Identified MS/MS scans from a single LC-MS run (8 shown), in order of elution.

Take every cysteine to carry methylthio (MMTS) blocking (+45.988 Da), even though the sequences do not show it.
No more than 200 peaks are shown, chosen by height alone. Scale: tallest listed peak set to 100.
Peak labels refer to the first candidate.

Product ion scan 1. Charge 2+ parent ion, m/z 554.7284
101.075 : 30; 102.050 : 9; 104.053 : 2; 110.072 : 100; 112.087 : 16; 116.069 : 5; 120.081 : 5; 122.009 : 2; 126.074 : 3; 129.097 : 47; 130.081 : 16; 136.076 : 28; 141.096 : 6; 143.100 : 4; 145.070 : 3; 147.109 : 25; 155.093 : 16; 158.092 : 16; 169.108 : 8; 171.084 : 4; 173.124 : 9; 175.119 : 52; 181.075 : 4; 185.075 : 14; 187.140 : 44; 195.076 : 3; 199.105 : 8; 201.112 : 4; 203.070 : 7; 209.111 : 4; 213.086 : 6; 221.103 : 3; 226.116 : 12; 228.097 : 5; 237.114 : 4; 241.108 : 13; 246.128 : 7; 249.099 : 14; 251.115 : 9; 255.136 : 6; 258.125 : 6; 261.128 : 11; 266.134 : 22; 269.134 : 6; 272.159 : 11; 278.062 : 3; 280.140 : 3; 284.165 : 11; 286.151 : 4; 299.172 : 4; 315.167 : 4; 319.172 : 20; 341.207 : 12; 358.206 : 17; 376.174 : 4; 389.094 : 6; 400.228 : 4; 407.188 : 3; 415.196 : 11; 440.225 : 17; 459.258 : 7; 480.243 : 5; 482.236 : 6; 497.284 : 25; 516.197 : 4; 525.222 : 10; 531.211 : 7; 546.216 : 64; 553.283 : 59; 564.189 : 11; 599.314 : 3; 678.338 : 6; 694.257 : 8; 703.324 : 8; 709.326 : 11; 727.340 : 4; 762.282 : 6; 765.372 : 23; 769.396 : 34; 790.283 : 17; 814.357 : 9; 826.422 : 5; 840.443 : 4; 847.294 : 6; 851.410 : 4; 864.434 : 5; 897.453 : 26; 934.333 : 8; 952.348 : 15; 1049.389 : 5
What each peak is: y1 +R (175.119) | y3 +GS (319.172) | y6 +CPE (694.257) | y8 +EE (952.348) | b2 +RE (286.151) | b3 +E (415.196) | b4 +C (564.189) | b6 +PE (790.283) | b7 +G (847.294) | b8 +S (934.333) | y1-NH3 (158.092) | parent-NH3 2+ (546.216) | imm(R-NH3) (112.087)
Sequence: REECPEGSR [almost certain, 99%]

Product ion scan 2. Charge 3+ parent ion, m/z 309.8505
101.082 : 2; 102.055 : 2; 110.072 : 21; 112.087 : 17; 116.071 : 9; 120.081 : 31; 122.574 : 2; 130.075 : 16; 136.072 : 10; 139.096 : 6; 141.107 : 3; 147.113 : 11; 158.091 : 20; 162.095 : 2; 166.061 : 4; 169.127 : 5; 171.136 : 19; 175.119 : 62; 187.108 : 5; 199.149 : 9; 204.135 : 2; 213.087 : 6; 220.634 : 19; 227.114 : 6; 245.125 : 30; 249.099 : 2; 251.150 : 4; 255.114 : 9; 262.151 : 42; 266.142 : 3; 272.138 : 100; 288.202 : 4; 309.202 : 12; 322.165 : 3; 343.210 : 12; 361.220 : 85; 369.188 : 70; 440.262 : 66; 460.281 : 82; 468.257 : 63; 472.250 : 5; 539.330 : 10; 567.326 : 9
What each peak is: y1 +R (175.119) | y2 +S (262.151) | y3 +V (361.220) | b2 +RD (272.138) | b3 +P (369.188) | b4 +V (468.257) | b5 +V (567.326) | y1-NH3 (158.091) | y2-NH3 (245.125) | y2-H2O 2+ (122.574) | y3-H2O (343.210) | a4 (440.262) | a5 (539.330) | VS internal (187.108) | DP internal (213.087) | imm(R-NH3) (112.087)
Sequence: RDPVVVSR [almost certain, 99%]

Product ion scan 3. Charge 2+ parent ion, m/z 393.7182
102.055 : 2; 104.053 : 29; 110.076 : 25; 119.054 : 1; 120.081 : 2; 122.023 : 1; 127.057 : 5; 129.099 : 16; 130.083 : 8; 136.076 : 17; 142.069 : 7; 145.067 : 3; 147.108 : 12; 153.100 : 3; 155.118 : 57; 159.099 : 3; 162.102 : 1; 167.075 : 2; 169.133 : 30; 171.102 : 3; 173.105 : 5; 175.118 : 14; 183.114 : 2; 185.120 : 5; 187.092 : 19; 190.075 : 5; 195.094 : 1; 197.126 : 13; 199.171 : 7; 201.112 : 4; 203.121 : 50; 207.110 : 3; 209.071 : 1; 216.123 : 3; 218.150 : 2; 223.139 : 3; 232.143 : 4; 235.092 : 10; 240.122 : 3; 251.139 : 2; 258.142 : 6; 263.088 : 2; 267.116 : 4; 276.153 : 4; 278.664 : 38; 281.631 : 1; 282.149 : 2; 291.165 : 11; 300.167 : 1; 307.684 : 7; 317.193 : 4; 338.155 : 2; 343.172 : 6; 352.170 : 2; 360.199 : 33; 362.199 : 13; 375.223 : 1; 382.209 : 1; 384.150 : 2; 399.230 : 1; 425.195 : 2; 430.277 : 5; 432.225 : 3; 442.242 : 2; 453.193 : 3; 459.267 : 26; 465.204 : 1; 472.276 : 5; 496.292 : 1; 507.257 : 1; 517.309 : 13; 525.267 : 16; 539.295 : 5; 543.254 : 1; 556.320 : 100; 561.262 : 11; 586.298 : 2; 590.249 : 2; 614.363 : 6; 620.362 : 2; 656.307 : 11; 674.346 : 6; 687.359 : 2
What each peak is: y1 +R (175.118) | y2 +G (232.143) | y3 +Q (360.199) | y4 +V (459.267) | y5 +P (556.320) | y5 2+ (278.664) | y6 +M (687.359) | y3-NH3 (343.172) | y4-NH3 (442.242) | y5-NH3 (539.295) | a2 (203.121) | PVQG internal (382.209) | imm(M) (104.053)
Sequence: VMPVQGR [almost certain, 99%]

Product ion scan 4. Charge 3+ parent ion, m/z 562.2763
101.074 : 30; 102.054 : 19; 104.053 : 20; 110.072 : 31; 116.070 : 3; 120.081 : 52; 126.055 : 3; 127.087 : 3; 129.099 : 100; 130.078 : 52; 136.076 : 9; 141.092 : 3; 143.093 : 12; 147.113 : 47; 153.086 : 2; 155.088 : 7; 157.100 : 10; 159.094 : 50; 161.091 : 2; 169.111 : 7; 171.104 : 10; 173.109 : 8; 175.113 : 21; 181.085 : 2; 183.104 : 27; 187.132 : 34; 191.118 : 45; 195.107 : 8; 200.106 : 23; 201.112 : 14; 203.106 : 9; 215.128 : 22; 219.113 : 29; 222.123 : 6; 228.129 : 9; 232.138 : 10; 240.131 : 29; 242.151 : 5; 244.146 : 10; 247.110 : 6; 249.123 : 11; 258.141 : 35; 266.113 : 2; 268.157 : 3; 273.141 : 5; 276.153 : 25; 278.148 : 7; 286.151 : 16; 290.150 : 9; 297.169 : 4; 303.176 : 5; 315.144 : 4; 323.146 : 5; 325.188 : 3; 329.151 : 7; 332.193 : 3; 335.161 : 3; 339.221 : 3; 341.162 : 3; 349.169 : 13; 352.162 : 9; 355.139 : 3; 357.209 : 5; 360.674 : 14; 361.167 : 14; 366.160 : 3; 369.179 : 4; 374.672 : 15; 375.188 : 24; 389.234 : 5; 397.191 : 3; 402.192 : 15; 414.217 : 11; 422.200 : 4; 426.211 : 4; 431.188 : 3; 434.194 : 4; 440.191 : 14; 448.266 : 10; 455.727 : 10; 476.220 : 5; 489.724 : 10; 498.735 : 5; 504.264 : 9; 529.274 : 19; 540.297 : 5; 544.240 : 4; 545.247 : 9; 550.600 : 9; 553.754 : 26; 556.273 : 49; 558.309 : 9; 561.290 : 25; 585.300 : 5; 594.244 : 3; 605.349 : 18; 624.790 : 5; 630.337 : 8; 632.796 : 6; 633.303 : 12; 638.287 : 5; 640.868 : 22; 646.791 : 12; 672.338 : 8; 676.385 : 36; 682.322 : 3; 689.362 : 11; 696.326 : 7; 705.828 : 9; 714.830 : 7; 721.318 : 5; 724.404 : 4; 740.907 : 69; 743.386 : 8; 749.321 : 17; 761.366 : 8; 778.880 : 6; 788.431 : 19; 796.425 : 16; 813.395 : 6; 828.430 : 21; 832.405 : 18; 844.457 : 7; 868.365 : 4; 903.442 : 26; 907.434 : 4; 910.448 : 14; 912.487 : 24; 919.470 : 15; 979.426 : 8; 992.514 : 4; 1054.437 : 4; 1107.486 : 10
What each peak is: y1 +K (147.113) | y2 +E (276.153) | y5 +QWV (689.362) | y6 +V (788.431) | y7 +M (919.470) | y11 2+ (714.830) | y12 2+ +K (778.880) | b5 2+ (315.144) | b8 2+ +HMV (498.735) | y5-NH3 (672.338) | y11-H2O 2+ (705.828) | b2-NH3 (240.131) | b2-H2O 2+ (120.081) | b3-NH3 (369.179) | b4-NH3 2+ (249.123) | b6-NH3 (749.321) | b6-H2O 2+ (374.672) | b7-H2O 2+ (440.191) | b8-NH3 (979.426) | b8-H2O 2+ (489.724) | b9-NH3 (1107.486) | b9-H2O 2+ (553.754) | b10-H2O 2+ (646.791) | b11-H2O 2+ (696.326) | parent-H2O 3+ (556.273) | VQW internal (414.217) | imm(E) (102.054) | imm(M) (104.053) | imm(H) (110.072) | imm(W) (159.094)
Sequence: QKEQDHMVQWVEK [almost certain, 99%]
Likely co-fragmented peptide: AFAAQEDLEK (2+, m/z 561.28): b2 (219.113) | b3 (290.150) | y4 (504.264) | y6 (761.366) | y7 (832.405) | y8 (903.442)

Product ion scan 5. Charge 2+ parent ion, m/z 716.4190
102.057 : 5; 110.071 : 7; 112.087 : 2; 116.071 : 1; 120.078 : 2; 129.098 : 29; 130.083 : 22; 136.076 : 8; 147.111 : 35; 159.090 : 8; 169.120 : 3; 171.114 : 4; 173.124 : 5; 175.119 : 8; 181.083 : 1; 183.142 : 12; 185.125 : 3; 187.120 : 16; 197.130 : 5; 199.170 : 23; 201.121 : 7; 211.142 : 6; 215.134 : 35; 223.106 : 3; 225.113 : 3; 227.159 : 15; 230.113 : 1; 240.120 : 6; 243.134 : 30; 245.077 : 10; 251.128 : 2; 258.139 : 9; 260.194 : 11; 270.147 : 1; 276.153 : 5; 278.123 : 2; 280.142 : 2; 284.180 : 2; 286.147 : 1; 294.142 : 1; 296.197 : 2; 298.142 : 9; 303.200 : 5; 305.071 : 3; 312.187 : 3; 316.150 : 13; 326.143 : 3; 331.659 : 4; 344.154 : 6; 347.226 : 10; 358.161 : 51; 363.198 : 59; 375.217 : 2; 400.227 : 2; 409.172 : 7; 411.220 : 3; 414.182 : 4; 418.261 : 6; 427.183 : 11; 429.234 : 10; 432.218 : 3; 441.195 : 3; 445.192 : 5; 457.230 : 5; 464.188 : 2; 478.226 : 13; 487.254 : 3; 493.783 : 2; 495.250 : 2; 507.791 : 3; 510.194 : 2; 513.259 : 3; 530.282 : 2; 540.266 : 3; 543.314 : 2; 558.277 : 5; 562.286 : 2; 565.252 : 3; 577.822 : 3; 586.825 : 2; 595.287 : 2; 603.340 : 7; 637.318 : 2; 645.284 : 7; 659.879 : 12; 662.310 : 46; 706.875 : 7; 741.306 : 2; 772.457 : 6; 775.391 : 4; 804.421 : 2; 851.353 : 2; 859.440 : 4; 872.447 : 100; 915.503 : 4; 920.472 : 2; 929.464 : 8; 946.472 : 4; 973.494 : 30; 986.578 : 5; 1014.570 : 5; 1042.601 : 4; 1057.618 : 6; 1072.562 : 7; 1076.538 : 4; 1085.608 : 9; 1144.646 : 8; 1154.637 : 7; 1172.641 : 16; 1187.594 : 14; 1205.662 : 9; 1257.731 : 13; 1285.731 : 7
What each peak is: y1 +K (147.111) | y2 +L (260.194) | y3 +S (347.226) | y4 +A (418.261) | y8 (772.457) | y10 +NR (1042.601) | y11 +Y (1205.662) | y11 2+ (603.340) | y12 2+ +L (659.879) | b8 (915.503) | b9 +V (1014.570) | b9 2+ (507.791) | b10 +A (1085.608) | b10 2+ (543.314) | b11 +S (1172.641) | b11 2+ (586.825) | b12 +L (1285.731) | b4-NH3 (487.254) | b11-H2O (1154.637) | b11-H2O 2+ (577.822) | a9 (986.578) | a10 (1057.618) | a11 (1144.646) | a12 (1257.731) | imm(R-NH3) (112.087) | imm(Y) (136.076)
Sequence: LLYNRPGTVASLK [almost certain, 99%]
Likely co-fragmented peptide: IEDVTPIPSDSTR (2+, m/z 715.36): y1 (175.119) | b2 (243.134) | b3 (358.161) | y3 (363.198) | b4 (457.230) | y4 (478.226) | b5 (558.277) | y6 (662.310) | y7 (775.391) | y8 (872.447) | y9 (973.494) | y10 (1072.562) | y11 (1187.594)

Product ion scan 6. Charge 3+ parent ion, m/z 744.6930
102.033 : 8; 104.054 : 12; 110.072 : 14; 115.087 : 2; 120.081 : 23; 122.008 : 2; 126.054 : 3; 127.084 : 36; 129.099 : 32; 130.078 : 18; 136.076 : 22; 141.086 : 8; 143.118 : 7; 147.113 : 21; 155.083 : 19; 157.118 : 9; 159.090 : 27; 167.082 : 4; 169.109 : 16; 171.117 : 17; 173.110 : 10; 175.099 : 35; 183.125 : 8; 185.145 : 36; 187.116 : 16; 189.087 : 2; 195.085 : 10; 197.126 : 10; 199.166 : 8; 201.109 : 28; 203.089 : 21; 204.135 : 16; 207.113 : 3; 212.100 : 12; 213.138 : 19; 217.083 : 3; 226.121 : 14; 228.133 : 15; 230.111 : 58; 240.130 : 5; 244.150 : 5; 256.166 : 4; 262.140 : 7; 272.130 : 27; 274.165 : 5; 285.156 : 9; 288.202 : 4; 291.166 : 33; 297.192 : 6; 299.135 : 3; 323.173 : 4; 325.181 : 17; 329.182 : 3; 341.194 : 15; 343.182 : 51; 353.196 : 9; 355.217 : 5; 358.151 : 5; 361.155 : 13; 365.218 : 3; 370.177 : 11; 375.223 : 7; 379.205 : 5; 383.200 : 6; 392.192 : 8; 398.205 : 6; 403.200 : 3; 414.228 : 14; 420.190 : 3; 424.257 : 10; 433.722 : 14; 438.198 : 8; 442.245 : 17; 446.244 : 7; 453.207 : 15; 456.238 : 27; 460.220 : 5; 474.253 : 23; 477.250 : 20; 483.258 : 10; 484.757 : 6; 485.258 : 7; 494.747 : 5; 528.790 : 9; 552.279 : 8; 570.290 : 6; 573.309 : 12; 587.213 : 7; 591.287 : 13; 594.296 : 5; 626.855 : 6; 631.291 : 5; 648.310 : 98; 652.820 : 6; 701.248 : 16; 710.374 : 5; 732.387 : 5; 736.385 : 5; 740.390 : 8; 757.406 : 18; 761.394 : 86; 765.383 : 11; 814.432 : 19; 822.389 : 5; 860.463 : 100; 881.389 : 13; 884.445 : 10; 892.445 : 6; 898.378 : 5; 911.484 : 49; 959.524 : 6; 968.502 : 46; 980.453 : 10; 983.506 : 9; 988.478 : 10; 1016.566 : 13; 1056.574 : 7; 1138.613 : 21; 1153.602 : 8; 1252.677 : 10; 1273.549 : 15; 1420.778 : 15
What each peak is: y1 +K (147.113) | y2 +G (204.135) | y3 +S (291.166) | y4 +W (477.250) | y5 +N (591.287) | y6 +G (648.310) | y7 +L (761.394) | y8 +V (860.463) | y9 +V (959.524) | y10 +G (1016.566) | b4 (361.155) | b6 +LV (573.309) | b13 (1273.549) | y4-NH3 (460.220) | y6-NH3 (631.291) | GVV internal (256.166) | VNA internal (285.156) | GNW internal (358.151) | MSAL internal (403.200) | imm(M) (104.054) | imm(W) (159.090)
Sequence: AMSALVNANDDNGVVLGNWSGK [almost certain, 99%]

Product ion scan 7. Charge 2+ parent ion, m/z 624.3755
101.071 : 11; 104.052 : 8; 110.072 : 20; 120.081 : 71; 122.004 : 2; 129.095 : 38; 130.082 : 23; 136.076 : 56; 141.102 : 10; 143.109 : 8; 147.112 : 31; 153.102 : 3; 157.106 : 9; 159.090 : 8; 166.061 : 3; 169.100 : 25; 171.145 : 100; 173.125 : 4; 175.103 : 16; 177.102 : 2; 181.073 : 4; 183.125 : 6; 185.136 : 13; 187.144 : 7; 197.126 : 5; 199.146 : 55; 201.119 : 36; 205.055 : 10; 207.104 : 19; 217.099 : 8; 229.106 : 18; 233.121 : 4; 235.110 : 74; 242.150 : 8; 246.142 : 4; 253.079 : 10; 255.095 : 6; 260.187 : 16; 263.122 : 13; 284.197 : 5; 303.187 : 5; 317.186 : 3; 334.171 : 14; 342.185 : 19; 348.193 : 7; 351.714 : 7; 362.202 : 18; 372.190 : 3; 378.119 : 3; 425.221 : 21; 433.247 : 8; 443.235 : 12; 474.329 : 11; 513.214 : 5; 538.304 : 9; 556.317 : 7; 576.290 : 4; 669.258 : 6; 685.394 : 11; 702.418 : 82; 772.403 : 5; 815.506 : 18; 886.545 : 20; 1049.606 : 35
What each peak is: y1 +K (147.112) | y4 +LTI (474.329) | y5 2+ +M (303.187) | y6 +P (702.418) | y6 2+ (351.714) | y7 +L (815.506) | y8 +A (886.545) | y9 +Y (1049.606) | b2 +VV (199.146) | b3 +Y (362.202) | b4 +A (433.247) | y6-NH3 (685.394) | LPM internal (342.185) | YAL internal (348.193) | PMLT internal (443.235) | PMLTI internal (556.317) | imm(M) (104.052) | imm(Y) (136.076)
Sequence: VVYALPMLTIK [almost certain, 99%]

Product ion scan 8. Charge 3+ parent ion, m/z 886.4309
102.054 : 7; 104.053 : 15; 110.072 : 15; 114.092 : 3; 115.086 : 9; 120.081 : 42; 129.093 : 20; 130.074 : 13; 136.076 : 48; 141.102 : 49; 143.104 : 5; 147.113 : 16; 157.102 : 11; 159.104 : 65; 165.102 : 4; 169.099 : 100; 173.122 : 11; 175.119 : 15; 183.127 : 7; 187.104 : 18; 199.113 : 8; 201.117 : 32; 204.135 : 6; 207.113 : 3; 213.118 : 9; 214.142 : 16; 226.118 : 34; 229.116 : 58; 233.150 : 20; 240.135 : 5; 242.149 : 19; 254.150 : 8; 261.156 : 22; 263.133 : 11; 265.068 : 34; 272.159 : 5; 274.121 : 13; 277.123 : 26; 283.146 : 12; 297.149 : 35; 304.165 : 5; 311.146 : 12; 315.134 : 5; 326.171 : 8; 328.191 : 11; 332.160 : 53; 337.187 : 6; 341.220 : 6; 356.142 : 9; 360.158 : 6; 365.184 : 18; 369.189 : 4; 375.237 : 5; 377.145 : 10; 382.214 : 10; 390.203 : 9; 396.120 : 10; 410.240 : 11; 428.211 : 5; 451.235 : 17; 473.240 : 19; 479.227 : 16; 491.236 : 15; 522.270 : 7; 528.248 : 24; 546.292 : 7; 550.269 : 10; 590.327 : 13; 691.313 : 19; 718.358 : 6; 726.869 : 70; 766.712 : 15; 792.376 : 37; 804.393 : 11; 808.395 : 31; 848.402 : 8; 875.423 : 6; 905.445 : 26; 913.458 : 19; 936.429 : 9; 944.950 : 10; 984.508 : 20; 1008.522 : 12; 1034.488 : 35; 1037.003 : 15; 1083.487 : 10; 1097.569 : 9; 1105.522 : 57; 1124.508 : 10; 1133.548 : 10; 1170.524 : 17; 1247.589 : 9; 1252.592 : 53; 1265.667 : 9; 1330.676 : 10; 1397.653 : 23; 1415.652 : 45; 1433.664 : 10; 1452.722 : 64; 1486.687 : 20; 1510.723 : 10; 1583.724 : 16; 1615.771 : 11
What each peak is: y1 +R (175.119) | y3 +LS (375.237) | y5 +TN (590.327) | y7 +WH (913.458) | y8 +A (984.508) | y9 +L (1097.569) | y12 +PEE (1452.722) | y12 2+ (726.869) | y13 +Y (1615.771) | y13 2+ (808.395) | y15 2+ +SW (944.950) | y17 2+ +AL (1037.003) | y19 3+ +PQ (766.712) | b2 +VE (229.116) | b3 +M (360.158) | b17 2+ (1034.488) | y12-NH3 2+ (718.358) | y15-NH3 2+ (936.429) | a3 (332.160) | ALS-H2O internal (254.150) | ALS internal (272.159) | PEE internal (356.142) | PQAL internal (410.240) | LSWY internal (550.269) | imm(E) (102.054) | imm(M) (104.053) | imm(H) (110.072) | imm(Y) (136.076)
Sequence: VEMPQALSWYPEELAWHTNLSR [almost certain, 99%]
Likely co-fragmented peptide: SVPAYFAETLYYSMK (2+, m/z 885.43): y1 (147.113) | y3 (365.184) | y4 (528.248) | y5 (691.313) | y6 (804.393) | y7 (905.445) | y9 (1105.522) | y10 (1252.592) | y11 (1415.652) | y12 (1486.687)

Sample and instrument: Organism of origin: Gallus gallus. Recorded for this sample: strain: specific-pathogen-free White Leghorn; material: spleen; time: 4 days post-infection. The peptides result from digestion with trypsin. These spectra were measured on Q Exactive.